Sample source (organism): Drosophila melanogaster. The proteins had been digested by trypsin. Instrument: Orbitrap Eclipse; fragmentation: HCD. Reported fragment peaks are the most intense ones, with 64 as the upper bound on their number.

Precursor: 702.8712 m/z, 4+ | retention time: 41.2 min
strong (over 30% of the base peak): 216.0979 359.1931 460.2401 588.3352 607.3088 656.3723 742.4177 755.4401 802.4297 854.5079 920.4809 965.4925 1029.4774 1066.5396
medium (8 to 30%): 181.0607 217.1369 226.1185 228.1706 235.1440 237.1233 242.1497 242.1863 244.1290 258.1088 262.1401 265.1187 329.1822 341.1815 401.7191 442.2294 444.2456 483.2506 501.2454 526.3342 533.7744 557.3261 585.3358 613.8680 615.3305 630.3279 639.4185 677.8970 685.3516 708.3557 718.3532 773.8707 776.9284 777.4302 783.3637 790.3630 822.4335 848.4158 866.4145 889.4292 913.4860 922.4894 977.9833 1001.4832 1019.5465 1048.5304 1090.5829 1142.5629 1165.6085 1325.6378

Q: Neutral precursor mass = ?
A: Applying (m/z − 1.00728) × 4 yields 2807.456 Da.

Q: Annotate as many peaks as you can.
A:
262.14 y2
359.19 y3
460.24 y4
588.34 y5
802.43 y7
401.72 y7 2+
965.49 y8
483.25 y8 2+
1066.54 y9
533.77 y9 2+
1165.61 y10
1325.64 y11
848.42 y14 2+
977.98 y16 2+
685.35 y17 3+
216.10 b2
329.18 b3
585.34 b5
656.37 b6
755.44 b7
854.51 b8
557.33 b10 2+
613.87 b11 2+
677.90 b12 2+
742.42 b13 2+
822.43 b14 2+
922.49 b16 2+
615.33 b16 3+
244.13 y2-H2O
341.18 y3-H2O
442.23 y4-H2O
1048.53 y9-H2O
783.36 y13-NH3 2+
913.49 b16-H2O 2+
228.17 int(VK)
237.12 int(TY-CO)
242.15 int(QL)
242.19 int(LK)
258.11 int(QE)
265.12 int(TY)
444.25 int(VDKT)

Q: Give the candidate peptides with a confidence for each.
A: SQLKQAVVKMIQEC[Carbamidomethyl]VTYVDKTPDK
How sure: very strong, 99%

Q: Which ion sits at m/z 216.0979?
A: Peak at m/z 216.0979, assigned b2: the first 2 residues (SQ), charge 1+.

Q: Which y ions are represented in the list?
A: y2, y3, y4, y5, y7, y8, y9, y10, y11, y14, y16 and y17.

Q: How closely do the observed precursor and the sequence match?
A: Calculation gives m/z 702.8713, hence an error of -0.2 ppm.

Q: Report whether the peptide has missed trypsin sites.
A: 3: after K4, K9 and K20.